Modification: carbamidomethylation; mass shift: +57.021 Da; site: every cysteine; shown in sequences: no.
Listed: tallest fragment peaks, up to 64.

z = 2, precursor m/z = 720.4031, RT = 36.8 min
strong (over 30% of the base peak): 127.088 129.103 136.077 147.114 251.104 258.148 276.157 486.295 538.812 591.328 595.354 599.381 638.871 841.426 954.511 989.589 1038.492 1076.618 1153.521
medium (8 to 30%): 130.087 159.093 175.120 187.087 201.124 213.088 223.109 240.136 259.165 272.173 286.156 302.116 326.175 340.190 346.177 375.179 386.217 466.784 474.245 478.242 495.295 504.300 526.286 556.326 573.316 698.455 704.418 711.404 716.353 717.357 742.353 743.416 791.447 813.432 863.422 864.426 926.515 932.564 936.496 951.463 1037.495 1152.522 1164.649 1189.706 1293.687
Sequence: YSISGPHVLPIEK (0.99)
Elemental formula: C67H106N16O19 | Precursor mass error: +6.7 ppm | Intensity explained: 61% | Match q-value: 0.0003
Peaks accounted for:
129.103,y1-H2O
130.087,y1-NH3
136.077,imm. Y
147.114,y1
201.124,SI internal
223.109,a2
251.104,b2
258.148,y2-H2O
276.157,y2
340.190,PIE internal
346.177,b3-H2O
466.784,y8²⁺
486.295,y4
495.295,y9²⁺
526.286,b10²⁺
538.812,y10²⁺
595.354,y11²⁺
599.381,y5
638.871,y12²⁺
698.455,y6
711.404,precursor-H2O²⁺
742.353,b7
813.432,a8
841.426,b8
926.515,a9
932.564,y8
936.496,b9-H2O
954.511,b9
989.589,y9
1076.618,y10
1164.649,b11
1189.706,y11
1293.687,b12

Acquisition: Conditions of this sample: run type: standard; material: synthetic tryptic peptide pool. The spectra come from Orbitrap Fusion ETD, and fragmentation was by HCD. The sample consists of synthetic peptides.